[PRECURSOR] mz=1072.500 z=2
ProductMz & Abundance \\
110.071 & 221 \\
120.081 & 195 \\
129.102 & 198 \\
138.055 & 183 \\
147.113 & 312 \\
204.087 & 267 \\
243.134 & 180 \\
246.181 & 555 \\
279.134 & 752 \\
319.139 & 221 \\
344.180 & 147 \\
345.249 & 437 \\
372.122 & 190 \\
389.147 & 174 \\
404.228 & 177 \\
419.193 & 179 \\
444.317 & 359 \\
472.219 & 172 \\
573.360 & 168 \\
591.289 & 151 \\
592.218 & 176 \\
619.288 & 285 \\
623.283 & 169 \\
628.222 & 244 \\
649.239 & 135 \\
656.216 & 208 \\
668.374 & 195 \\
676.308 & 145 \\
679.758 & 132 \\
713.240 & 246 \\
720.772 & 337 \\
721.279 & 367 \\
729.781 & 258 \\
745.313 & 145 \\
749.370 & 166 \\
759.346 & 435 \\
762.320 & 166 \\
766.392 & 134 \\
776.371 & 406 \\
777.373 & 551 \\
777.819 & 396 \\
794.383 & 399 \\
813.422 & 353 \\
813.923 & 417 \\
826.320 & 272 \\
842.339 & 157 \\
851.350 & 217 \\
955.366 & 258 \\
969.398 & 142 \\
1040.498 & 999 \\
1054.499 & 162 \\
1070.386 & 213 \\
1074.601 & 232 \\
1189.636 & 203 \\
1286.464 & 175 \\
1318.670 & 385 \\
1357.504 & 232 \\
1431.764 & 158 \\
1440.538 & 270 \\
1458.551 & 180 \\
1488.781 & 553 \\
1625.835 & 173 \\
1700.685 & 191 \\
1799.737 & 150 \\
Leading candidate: C[Pyro-carbamidomethyl]EVM[Oxidation]HGIEDSEATLEVVVK
Confidence: 70%
Precursor neutral mass: 2142.985 Da
Explained peaks: 147.11: y_1, 246.18: y_2, 345.25: y_3, 444.32: y_4, 573.36: y_5, 1074.60: y_10, 1189.64: y_11, 1318.67: y_12, 1431.76: y_13, 1488.78: y_14, 1625.84: y_15, 813.42: y_15++, 372.12: b_3, 656.22: b_5, 713.24: b_6, 826.32: b_7, 955.37: b_8, 1070.39: b_9, 1286.46: b_11, 1357.50: b_12, 1458.55: b_13, 729.78: b_13++, 1700.69: b_15, 1799.74: b_16, 129.10: y_1-H2O, 592.22: b_5-CH4SO, 649.24: b_6-CH4SO, 762.32: b_7-CH4SO, 1440.54: b_13-H2O, 720.77: b_13-H2O++, 628.22: a_5, 1040.50: parent-CH4SO++, 243.13: IE internal, 344.18: TLE internal, 110.07: immonium H, 721.28: b_13-H2O++ 13C, 813.92: y_15++ 13C

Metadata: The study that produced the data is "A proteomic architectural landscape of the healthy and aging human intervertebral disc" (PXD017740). The sample was obtained from Homo sapiens. The sample: material: intervertebral disc; extract: 4M guanidine hydrochloride extract, tryptic peptides; fraction: high pH reversed-phase fraction 2. Digestion was done with trypsin. Instrument and fragmentation method: Orbitrap Fusion Lumos, HCD.